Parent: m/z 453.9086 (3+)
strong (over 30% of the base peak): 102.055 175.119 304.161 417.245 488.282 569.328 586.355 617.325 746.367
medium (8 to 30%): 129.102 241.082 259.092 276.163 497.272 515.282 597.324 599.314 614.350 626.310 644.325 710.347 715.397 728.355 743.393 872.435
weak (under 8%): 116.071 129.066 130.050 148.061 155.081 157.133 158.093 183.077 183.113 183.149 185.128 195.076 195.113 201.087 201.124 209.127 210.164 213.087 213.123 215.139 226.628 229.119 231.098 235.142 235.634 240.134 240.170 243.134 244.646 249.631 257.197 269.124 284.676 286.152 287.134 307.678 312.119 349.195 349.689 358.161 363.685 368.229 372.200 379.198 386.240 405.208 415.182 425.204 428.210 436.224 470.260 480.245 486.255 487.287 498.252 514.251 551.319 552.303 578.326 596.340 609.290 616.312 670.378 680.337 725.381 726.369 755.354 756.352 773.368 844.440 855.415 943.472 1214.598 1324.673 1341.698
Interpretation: KKEEVEEAIER
Probability: 99%
Mods: none; Calculated mass: 1358.7042 Da; Matched intensity: 78%; Bond coverage: 10 of 10; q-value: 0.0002; Taxon: Candidatus Nitrosocaldus; Precursor neutral mass: 1358.704 Da
Assigned peaks:
- y4, 488.282
- y5, 617.325
- y3, 417.245
- y2, 304.161
- a5, 586.355
- E immonium, 102.055
- y6, 746.367
- y1, 175.119
- y6-H2O, 728.355
- y5-H2O, 599.314
- b5, 614.350
- a6, 715.397
- int EE, 259.092
- b5-NH3, 597.324
- b7, 872.435
- b2++, 129.102
- b4, 515.282
- int EE-H2O, 241.082
- b6, 743.393
- b4-H2O, 497.272
- y3++, 209.127
- int AI-CO, 157.133
- y2-NH3, 287.134
- b3-H2O, 368.229
- y10-NH3, 1214.598
- y2-H2O, 286.152
- int EV, 229.119
- b8, 943.472
- b2, 257.197
- b4-NH3, 498.252
- b5-H2O, 596.340
- int AI, 185.128
- int EV-CO, 201.124
- b5++, 307.678
- b6-NH3++, 363.685
- b2-NH3, 240.170
- b6-NH3, 726.369
- a7, 844.440
- int EE-CO, 231.098
- y4++, 244.646
- b6++, 372.200
- b7-NH3++, 428.210
- b3, 386.240
- b6-H2O, 725.381
- y10++, 616.312
- int EEV, 358.161
- int KEEV, 486.255
- a4, 487.287
- y1-NH3, 158.093
- int IE, 243.134
- int EA, 201.087
- b7-NH3, 855.415
- int EA-H2O, 183.077
- b4-NH3++, 249.631
- int IE-CO, 215.139

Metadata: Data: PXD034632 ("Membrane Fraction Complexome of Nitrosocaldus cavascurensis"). Species: Candidatus Nitrosocaldus cavascurensis. The sample: material: cell membrane fraction; medium: freshwater medium with 1 mM ammonium chloride and 1 mM pyruvate; setting: bioreactor batch culture at 68 °C, pH 7.0; extract: n-dodecyl-beta-D-maltoside solubilized membrane proteins, blue-native PAGE gel bands. Digestion enzyme: trypsin. Spectrometer: Q Exactive HF. Note that fragments of known charge are reported as if singly charged.